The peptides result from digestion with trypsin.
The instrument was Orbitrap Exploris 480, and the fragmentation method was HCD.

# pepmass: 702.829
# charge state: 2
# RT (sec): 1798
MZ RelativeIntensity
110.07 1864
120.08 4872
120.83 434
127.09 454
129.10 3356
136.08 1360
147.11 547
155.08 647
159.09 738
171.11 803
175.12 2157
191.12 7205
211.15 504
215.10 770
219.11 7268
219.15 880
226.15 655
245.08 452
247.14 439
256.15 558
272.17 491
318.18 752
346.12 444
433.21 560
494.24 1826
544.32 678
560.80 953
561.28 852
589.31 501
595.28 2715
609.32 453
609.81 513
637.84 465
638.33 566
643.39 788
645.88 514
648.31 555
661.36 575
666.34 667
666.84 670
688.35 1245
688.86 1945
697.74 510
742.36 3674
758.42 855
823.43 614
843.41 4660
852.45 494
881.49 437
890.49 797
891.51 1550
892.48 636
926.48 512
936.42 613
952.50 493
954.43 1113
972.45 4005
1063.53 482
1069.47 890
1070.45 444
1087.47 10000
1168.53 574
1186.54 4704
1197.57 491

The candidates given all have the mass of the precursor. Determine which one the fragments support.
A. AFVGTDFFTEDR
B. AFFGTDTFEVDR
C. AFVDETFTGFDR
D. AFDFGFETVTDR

C
How many b and y ions match? 5 for A, 3 for B, 11 for C and 3 for D.

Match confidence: 0.99
Fragment annotation:
175.12: y(1)
494.24: y(4)
595.28: y(5)
742.36: y(6)
843.41: y(7)
972.45: y(8)
1087.47: y(9)
1186.54: y(10)
219.11: b(2)
318.18: b(3)
433.21: b(4)
954.43: y(8)-H2O
1069.47: y(9)-H2O
1070.45: y(9)-NH3
1168.53: y(10)-H2O
191.12: a(2)
215.10: internal VD
219.15: internal FV-CO
245.08: internal DE
247.14: internal FV
346.12: internal DET
120.08: immonium F
Probable second peptide in the scan: AFGWHVIEVDGHDVGALQR (3+), giving y(5) 544.32, y(6) 643.39, y(7) 758.42, y(9) 952.50